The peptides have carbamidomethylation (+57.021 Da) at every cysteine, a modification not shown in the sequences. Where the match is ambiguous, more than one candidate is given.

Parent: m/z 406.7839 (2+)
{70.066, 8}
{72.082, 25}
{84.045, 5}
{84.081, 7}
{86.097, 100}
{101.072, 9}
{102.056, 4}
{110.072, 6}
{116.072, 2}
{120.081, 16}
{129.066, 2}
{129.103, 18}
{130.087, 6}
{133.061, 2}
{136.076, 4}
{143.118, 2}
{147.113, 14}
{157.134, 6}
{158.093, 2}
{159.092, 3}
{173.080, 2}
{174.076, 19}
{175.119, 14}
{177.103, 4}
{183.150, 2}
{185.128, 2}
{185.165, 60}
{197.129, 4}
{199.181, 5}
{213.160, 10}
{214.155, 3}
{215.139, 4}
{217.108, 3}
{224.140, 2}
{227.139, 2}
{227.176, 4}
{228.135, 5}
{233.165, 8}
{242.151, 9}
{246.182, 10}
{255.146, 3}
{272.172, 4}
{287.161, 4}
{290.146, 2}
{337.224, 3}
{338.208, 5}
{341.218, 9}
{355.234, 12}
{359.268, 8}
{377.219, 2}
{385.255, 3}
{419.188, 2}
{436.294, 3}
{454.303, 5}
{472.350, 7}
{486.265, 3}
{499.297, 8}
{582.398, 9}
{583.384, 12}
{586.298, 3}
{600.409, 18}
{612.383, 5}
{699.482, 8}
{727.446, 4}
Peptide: IIINLVK 0.40 / ILLNIVK 0.40 / none of these 0.20
Annotation for the first candidate: y1 147.113; y2 246.182; y3 359.268; y6 699.482; b2 227.176; b4 454.303; y1-H2O 129.103; y1-NH3 130.087; b4-H2O 436.294; a2 199.181; IIN internal 341.218; V immonium 72.082; K-NH3 immonium 84.081; L/I immonium 86.097

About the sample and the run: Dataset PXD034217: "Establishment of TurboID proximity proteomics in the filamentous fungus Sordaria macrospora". The sample comes from Sordaria macrospora. The study establishes TurboID-based proximity labeling (BioID) in the filamentous fungus Sordaria macrospora, using the STRIPAK complex interactor SCI1 as bait. Four biological replicates of a deletion strain complemented with SCI1-TurboID and four of a control strain expressing free TurboID were biotin-boosted, and biotinylated proteins were affinity-enriched and quantified label-free. The sample: material: mycelium; medium: Sordaria Westergaard's medium with 50 nM biotin and 40 mg/L arginine; time: 4 days growth; treatment: biotin boost 10 µM, 30 min; extract: biotin affinity purification (Strep-Tactin). The protease here was trypsin. The instrument was Q Exactive HF. The peak lists were processed by MaxQuant, which moves fragments of known charge to their 1+ m/z.